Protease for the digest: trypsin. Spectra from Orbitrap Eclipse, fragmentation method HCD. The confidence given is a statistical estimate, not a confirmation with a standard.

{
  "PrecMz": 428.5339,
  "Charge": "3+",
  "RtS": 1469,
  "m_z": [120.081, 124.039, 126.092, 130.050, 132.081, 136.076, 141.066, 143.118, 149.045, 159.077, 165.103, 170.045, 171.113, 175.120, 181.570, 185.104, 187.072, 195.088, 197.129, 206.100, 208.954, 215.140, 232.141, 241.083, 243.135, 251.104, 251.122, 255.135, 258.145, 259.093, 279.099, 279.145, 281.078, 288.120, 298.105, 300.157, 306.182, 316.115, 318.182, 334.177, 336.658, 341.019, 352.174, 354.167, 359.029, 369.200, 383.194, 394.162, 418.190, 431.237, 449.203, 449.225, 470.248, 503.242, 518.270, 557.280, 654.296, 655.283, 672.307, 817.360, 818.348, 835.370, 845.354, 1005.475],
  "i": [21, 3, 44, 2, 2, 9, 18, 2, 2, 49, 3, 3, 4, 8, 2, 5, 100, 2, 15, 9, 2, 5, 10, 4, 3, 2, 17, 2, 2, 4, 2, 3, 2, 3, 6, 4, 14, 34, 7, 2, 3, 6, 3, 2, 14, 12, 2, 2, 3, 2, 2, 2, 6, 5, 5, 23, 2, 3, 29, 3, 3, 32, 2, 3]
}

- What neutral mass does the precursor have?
  In daltons, 1282.580, from (m/z − 1.00728) × 3.

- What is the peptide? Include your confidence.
  MFK(+42.01)YDSTHGR [firm]

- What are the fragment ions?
  175.12 [y1], 232.14 [y2], 369.20 [y3], 185.10 [y3++], 470.25 [y4], 557.28 [y5], 279.15 [y5++], 672.31 [y6], 336.66 [y6++], 835.37 [y7], 418.19 [y7++], 1005.48 [y8], 503.24 [y8++], 449.23 [b3], 352.17 [y3-NH3], 654.30 [y6-H2O], 655.28 [y6-NH3], 817.36 [y7-H2O], 818.35 [y7-NH3], 251.12 [a2], 449.20 [internal-K(+42.01)YD], 120.08 [F immonium], 126.09 [K(ac)-NH3 immonium], 136.08 [Y immonium], 143.12 [K(ac) immonium]